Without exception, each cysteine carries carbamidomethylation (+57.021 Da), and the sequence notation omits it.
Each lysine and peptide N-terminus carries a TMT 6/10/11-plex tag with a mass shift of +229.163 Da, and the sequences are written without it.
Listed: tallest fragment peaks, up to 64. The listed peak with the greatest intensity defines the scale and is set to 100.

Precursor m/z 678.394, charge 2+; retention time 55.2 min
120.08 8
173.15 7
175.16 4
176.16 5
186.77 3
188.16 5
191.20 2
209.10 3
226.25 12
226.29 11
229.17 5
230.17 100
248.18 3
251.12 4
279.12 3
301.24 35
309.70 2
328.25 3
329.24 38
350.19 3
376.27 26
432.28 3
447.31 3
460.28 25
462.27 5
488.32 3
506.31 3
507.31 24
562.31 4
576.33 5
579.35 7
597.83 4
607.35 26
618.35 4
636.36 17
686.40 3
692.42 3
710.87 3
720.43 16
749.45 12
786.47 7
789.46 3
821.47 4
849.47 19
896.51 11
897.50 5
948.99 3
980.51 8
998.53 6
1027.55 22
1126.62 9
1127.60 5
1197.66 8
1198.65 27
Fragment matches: 376.27 y1, 507.31 y2, 636.36 y3, 749.45 y4, 896.51 y5, 1027.55 y6, 329.24 b1, 460.28 b2, 607.35 b3, 720.43 b4, 849.47 b5, 980.51 b6, 618.35 y3-H2O, 301.24 a1, 432.28 a2, 579.35 a3, 821.47 a5, 251.12 int MF-CO, 279.12 int MF, 120.08 immonium F, 230.17 whole tag
Hits:
  VMFLEMK (prob. 99%)
Modified residues: only the fixed ones | Elemental formula: C57[13C]8H108N10[15N]2O14S2 | Theoretical neutral mass: 1354.7758 Da | Explained intensity: 70% | Organism: Homo sapiens | Order not fixed by the main ion series: none

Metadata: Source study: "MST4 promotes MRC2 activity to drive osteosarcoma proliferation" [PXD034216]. The sample was taken from Homo sapiens. Conditions of this sample: strain: SaOS-2; material: osteosarcoma cells; tmt mix: MST4 overexpression and empty vector control, three replicates each. For digestion, trypsin was used. MS2 spectra: HCD, acquired on Orbitrap Fusion.